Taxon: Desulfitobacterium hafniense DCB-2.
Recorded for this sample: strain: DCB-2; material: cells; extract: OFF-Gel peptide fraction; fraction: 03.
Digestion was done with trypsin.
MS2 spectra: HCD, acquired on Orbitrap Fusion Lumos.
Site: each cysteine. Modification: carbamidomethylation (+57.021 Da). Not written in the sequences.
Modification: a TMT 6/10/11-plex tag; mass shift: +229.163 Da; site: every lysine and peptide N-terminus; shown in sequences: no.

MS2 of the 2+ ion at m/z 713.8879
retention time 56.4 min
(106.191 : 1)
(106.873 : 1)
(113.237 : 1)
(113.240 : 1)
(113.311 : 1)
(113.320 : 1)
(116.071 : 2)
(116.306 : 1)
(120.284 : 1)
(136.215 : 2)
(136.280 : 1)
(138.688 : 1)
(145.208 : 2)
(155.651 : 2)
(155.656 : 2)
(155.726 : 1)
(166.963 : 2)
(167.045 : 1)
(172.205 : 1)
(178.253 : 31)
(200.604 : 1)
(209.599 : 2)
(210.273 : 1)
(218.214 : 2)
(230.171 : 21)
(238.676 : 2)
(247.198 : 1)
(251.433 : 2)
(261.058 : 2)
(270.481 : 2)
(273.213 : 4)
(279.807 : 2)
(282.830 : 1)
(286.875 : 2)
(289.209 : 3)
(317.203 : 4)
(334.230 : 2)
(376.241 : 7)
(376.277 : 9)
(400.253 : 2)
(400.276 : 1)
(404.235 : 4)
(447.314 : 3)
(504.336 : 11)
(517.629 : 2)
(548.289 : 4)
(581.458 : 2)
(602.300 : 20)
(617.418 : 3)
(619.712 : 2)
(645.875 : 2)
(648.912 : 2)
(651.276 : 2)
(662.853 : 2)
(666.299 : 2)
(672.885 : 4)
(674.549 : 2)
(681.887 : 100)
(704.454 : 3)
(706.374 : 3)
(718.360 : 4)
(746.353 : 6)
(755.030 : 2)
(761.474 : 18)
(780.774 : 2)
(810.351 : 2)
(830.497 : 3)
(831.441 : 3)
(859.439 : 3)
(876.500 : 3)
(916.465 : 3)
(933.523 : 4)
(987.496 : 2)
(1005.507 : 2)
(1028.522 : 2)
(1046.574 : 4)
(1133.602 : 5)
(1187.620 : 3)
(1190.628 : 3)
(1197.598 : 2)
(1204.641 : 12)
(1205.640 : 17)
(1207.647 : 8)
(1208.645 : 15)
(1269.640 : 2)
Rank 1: SSM[+15.9949]DGSIGAK
Conf.: 0.99
Competing matches: none found
Elemental formula: C53[13C]8H105N13[15N]2O21S; Calculated mass: 1425.7539 Da; Error: +5.1 ppm; Source protein: Oxidoreductase FAD/NAD(P)-binding domain protein (Dhaf_4015, B8FT09); Protein positions: 164-173; Taxon: Desulfitobacterium hafniense; Termini: one end was not made by the enzyme
Peak identities:
  230.171 cleaved tag
  289.209 a1
  317.203 b1
  376.241 a2
  376.277 y1
  404.235 b2
  447.314 y2
  504.336 y3
  602.300 b4-CH4SO
  617.418 y4
  666.299 b4
  681.887 precursor-CH4SO 2+
  704.454 y5
  746.353 b6-CH4SO
  761.474 y6
  810.351 b6
  859.439 b7-CH4SO
  876.500 y7
  916.465 b8-CH4SO
  987.496 b9-CH4SO
  1046.574 y9-CH4SO